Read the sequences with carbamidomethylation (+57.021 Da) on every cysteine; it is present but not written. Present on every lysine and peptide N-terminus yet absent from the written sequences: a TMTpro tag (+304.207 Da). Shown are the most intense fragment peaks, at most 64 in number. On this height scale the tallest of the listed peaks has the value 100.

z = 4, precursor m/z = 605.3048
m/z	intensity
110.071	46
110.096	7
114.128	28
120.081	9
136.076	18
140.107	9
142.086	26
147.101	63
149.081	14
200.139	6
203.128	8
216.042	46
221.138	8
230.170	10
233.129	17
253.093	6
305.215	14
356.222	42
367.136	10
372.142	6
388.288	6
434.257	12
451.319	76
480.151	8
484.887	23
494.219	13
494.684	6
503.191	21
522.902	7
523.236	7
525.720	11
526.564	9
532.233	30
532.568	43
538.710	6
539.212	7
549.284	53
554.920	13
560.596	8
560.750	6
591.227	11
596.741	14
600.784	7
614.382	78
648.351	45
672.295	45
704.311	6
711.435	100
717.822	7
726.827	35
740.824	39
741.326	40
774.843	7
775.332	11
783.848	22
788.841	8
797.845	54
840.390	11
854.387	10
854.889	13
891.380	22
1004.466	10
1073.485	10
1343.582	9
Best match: EDVY(ph)LSHDHNIPYK - confident, 99%
PTMs: phosphorylation on Y4; Molecular formula: C94[13C]14H163N22[15N]4O34P; Monoisotopic mass: 2417.1914 Da; Explained intensity: 65%; Cleavages seen: 11 of 13; Species: Homo sapiens
Labelled peaks:
- immonium H, 110.071
- immonium Y, 136.076
- immonium Y(ph), 216.042
- int HD, 253.093
- cleaved tag, 305.215
- y3²⁺, 356.222
- int DHN, 367.136
- b1, 434.257
- y1, 451.319
- b9³⁺, 494.219
- b10³⁺, 532.233
- b10³⁺ isotope, 532.568
- b2, 549.284
- y2, 614.382
- b3, 648.351
- b8²⁺, 672.295
- y3, 711.435
- b9²⁺, 740.824
- b9²⁺ isotope, 741.326
- b10-H2O²⁺, 788.841
- b10²⁺, 797.845
- b11²⁺, 854.387
- b11²⁺ isotope, 854.889
- b4, 891.380
- b5, 1004.466
- b6-H2O, 1073.485
- b8, 1343.582

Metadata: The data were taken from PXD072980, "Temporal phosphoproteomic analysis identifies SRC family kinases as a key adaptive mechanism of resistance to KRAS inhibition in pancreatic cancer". Source species: Homo sapiens. The sample: strain: Panc 04.03; material: pancreatic cancer cells. The peptides result from digestion with trypsin. Acquisition: HCD on Orbitrap Exploris 480.